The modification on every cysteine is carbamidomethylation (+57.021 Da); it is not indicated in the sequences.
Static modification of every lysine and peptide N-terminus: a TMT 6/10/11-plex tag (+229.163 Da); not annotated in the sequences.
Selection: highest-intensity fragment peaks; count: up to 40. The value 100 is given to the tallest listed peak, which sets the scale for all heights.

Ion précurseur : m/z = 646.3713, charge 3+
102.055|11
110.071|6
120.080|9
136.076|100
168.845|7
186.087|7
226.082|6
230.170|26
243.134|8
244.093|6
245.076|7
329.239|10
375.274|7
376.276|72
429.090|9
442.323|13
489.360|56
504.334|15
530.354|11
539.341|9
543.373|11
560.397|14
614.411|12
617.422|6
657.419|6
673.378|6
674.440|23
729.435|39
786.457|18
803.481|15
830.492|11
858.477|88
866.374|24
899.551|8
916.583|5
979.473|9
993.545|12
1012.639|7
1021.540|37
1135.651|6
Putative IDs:
1. VITADEYLENALK 99%
Modified residues: only the fixed ones
Intensity explained: 79%
Backbone bonds with an ion: 12 of 12
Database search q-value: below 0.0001
From protein: RCG28487 (Gbp7, A6HW64)
Organism: Rattus norvegicus
Neutral mass: 1936.092 Da
Labelled peaks: y1 at 376.276, y2 at 489.360, y3 at 560.397, y4 at 674.440, y5 at 803.481, b1 at 329.239, b2 at 442.323, b3 at 543.373, b4 at 614.411, b5 at 729.435, b6 at 858.477, b7 at 1021.540, y4-NH3 at 657.419, y5-NH3 at 786.457, a7 at 993.545, internal NA at 186.087, internal EN-H2O at 226.082, internal LE at 243.134, internal EN at 244.093, internal DE at 245.076, immonium E at 102.055, immonium Y at 136.076, tag ion at 230.170

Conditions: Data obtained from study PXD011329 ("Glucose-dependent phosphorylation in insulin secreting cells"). The sample was taken from Rattus norvegicus. Sample details: strain: INS-1E; material: cell lysate; medium: Krebs-Ringer bicarbonate HEPES buffer; multiplexed conditions: high glucose 16.7 mM and low glucose 2.5 mM at 5, 30 and 60 min. Protein cleavage by trypsin. Run on LTQ Orbitrap Elite.